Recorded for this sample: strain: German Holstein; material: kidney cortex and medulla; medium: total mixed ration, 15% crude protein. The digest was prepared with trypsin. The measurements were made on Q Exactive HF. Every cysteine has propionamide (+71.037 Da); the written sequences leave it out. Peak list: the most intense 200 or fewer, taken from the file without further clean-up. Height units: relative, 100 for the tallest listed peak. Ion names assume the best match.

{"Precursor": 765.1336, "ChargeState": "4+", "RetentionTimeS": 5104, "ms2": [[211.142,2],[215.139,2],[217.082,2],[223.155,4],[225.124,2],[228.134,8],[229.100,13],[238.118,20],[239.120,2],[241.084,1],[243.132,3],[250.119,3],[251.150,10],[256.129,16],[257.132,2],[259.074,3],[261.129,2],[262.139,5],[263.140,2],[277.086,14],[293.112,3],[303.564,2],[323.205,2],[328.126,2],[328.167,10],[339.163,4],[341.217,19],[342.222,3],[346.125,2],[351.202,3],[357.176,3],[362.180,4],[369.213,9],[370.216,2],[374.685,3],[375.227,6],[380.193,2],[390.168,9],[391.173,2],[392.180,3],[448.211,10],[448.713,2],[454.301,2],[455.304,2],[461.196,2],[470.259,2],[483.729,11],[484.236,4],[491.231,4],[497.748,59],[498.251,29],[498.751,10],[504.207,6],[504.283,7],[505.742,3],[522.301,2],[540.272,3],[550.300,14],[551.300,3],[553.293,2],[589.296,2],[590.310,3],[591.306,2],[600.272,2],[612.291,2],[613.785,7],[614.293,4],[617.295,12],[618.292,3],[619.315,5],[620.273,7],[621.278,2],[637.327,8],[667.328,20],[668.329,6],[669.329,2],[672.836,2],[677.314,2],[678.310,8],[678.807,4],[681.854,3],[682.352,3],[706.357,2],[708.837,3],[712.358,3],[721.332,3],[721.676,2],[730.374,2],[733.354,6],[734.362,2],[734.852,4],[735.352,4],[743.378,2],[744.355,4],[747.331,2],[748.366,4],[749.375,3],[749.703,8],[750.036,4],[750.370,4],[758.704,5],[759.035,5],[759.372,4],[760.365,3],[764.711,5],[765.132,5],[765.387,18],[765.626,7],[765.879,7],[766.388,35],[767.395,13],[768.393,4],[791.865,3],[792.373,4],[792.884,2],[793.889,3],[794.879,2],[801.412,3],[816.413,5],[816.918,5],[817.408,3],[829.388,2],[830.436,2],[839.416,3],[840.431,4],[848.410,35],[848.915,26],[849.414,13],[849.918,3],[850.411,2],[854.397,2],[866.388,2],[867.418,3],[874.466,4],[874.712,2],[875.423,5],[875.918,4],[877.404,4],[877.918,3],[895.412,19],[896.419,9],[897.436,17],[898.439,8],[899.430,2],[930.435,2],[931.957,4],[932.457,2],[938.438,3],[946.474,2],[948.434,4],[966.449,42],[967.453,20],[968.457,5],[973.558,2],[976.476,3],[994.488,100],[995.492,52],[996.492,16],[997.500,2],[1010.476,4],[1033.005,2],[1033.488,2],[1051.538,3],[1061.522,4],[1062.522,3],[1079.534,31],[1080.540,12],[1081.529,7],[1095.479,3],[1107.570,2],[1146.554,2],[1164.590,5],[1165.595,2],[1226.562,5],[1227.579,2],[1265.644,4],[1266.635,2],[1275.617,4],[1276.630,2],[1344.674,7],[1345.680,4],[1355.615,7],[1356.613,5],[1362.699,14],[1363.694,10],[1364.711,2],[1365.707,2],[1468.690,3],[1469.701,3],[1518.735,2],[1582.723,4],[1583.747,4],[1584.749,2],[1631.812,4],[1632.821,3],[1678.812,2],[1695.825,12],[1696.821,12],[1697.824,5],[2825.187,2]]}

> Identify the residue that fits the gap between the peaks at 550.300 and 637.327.
Gap 87.027: serine (S), residue mass 87.032.

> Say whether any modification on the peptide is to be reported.
Yes. To be listed: oxidation on M11.

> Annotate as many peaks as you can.
262.14 -> y2 +DK; 375.23 -> y3 +L; 667.33 -> y5 +YE; 897.44 -> y7 +MV; 994.49 -> y8 +P; 497.75 -> y8++; 1107.57 -> y9 +I; 1164.59 -> y10 +G; 1265.64 -> y11 +T; 1362.70 -> y12 +P; 681.85 -> y12++; 251.15 -> b2 +HL; 380.19 -> b3 +E; 550.30 -> b5 +GL; 637.33 -> b6 +S; 895.41 -> b8 +EE; 448.21 -> b8++; 966.45 -> b9 +A; 483.73 -> b9++; 1079.53 -> b10 +I; 540.27 -> b10++; 1226.56 -> b11 +M(ox); 613.79 -> b11++; 1355.62 -> b12 +E; 678.31 -> b12++; 1468.69 -> b13 +L; 734.85 -> b13++; 1582.72 -> b14 +N; 791.87 -> b14++; 1695.83 -> b15 +L; 848.41 -> b15++; 1146.55 -> b21++; 976.48 -> y8-H2O; 1344.67 -> y12-H2O; 362.18 -> b3-H2O; 619.32 -> b6-H2O; 748.37 -> b7-H2O; 374.69 -> b7-H2O++; 877.40 -> b8-H2O; 948.43 -> b9-H2O; 1061.52 -> b10-H2O; 1518.74 -> b14-CH4SO; 1678.81 -> b15-NH3; 839.42 -> b15-H2O++; 223.16 -> a2; 522.30 -> a5; 867.42 -> a8; 1051.54 -> a10; 765.13 -> parent++++; 211.14 -> LP internal; 215.14 -> LE-CO internal; 217.08 -> SE internal; 225.12 -> LE-H2O internal; 228.13 -> LN internal; 229.10 -> PM internal; 238.12 -> PTG-H2O internal; 243.13 -> LE internal; 256.13 -> PTG internal; 259.07 -> M(ox)E-H2O internal; 263.14 -> VY internal; 277.09 -> M(ox)E internal; 293.11 -> YE internal; 328.17 -> PMV internal; 339.16 -> ELN-H2O internal; 341.22 -> LNL internal; 346.13 -> SEE internal; 357.18 -> ELN internal; 369.21 -> LPTG internal; 390.17 -> IM(ox)E internal; 392.18 -> VYE internal; 470.26 -> ELNL internal; 491.23 -> PMVY internal; 504.21 -> M(ox)ELN internal; 620.27 -> PMVYE internal; 733.35 -> PMVYEL internal; 239.12 -> PTG-H2O internal isotope; 257.13 -> PTG internal isotope; 342.22 -> LNL internal isotope; 370.22 -> LPTG internal isotope; 391.17 -> IM(ox)E internal isotope; 448.71 -> b8++ isotope; 498.25 -> y8++ isotope; 498.75 -> y8++ 2nd isotope; 551.30 -> b5 isotope; 621.28 -> PMVYE internal isotope; 668.33 -> y5 isotope; 669.33 -> y5 2nd isotope; 678.81 -> b12++ isotope; 682.35 -> y12++ isotope; 734.36 -> PMVYEL internal isotope; 735.35 -> b13++ isotope; 749.38 -> b7-H2O isotope; 765.39 -> parent++++ isotope; 792.37 -> b14++ isotope; 848.92 -> b15++ isotope; 849.41 -> b15++ 2nd isotope; 849.92 -> b15++ 3rd isotope; 896.42 -> b8 isotope; 898.44 -> y7 isotope; 967.45 -> b9 isotope; 968.46 -> b9 2nd isotope; 995.49 -> y8 isotope; 996.49 -> y8 2nd isotope; 997.50 -> y8 3rd isotope; 1062.52 -> b10-H2O isotope; 1080.54 -> b10 isotope; 1165.60 -> y10 isotope; 1345.68 -> y12-H2O isotope; 1356.61 -> b12 isotope; 1363.69 -> y12 isotope; 1469.70 -> b13 isotope; 1696.82 -> b15 isotope; 1697.82 -> b15 2nd isotope

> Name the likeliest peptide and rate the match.
HLEGLSEEAIM(ox)ELNLPTGIPMVYELDK
Conf.: secure, 99%
Could also be: none

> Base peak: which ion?
m/z 994.488 is labelled y8, which refers to the last 8 residues (PMVYELDK), charge 1+.